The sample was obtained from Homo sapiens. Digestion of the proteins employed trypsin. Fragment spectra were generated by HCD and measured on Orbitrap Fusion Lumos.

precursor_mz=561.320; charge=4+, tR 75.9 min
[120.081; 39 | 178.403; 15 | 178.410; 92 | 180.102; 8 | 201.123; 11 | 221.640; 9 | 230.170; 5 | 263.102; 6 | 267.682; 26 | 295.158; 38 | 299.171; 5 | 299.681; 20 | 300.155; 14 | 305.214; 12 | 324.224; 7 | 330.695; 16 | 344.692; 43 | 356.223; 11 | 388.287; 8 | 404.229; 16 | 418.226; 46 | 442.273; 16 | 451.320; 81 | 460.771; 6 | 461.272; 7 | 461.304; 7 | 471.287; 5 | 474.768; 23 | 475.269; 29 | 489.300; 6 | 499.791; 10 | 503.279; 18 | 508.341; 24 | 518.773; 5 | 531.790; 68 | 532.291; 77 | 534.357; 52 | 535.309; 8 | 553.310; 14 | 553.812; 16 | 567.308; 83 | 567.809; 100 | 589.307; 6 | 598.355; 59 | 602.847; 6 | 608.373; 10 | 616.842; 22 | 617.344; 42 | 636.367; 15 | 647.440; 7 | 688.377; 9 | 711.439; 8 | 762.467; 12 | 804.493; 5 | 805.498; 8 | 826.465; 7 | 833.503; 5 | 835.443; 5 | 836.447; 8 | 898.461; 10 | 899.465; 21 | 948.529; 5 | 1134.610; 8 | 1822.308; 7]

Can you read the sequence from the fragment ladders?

Precursor (4+) at m/z 561.320: neutral mass 2241.251 Da.

y series, C-terminal end first, starting from the mass of water plus a proton (19.018):
y1 451.320: +432.302 = K(+304.21)
y2 598.355: +147.035 = M(+15.99)
y3 711.439: +113.084 = L/I
y4 826.465: +115.026 = D
From the last y ion up to MH+: 1415.79 = a gap, not read here

b series read N-terminus first; origin at a proton (1.007):
b1 442.273: +441.266 = H with the terminal +304.21
b2 589.307: +147.034 = M(+15.99)
b3 688.377: +99.070 = V
b4 835.443: +147.066 = F
b5 948.529: +113.086 = L/I

b 948.529 plus y 826.465 differs from the neutral mass plus two protons by 468.27 = a gap, not read here

That gives (+304.21)-HM(+15.99)VFL[468.27 Da]DLM(+15.99)K(+304.21); these steps do not settle the rest. Leu and Ile weigh the same, so both are written L.

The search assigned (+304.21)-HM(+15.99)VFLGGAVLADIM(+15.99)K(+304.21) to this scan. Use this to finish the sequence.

- GGAVLA: calculated 468.270, observed 468.27
The peptide's calculated mass is 2241.251 Da.

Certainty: 99%
Interpreted peaks: 451.320 -> y1; 598.355 -> y2; 299.681 -> y2++; 711.439 -> y3; 356.223 -> y3++; 826.465 -> y4; 442.273 -> b1; 221.640 -> b1++; 589.307 -> b2; 295.158 -> b2++; 688.377 -> b3; 344.692 -> b3++; 835.443 -> b4; 418.226 -> b4++; 948.529 -> b5; 474.768 -> b5++; 503.279 -> b6++; 531.790 -> b7++; 567.308 -> b8++; 616.842 -> b9++; 534.357 -> y2-CH4SO; 267.682 -> y2-CH4SO++; 647.440 -> y3-CH4SO; 324.224 -> y3-CH4SO++; 762.467 -> y4-CH4SO; 833.503 -> y5-CH4SO; 299.171 -> int. LGGA; 300.155 -> int. LAD; 120.081 -> immonium F; 305.214 -> whole tag; 532.291 -> b7++ M+1; 567.809 -> b8++ M+1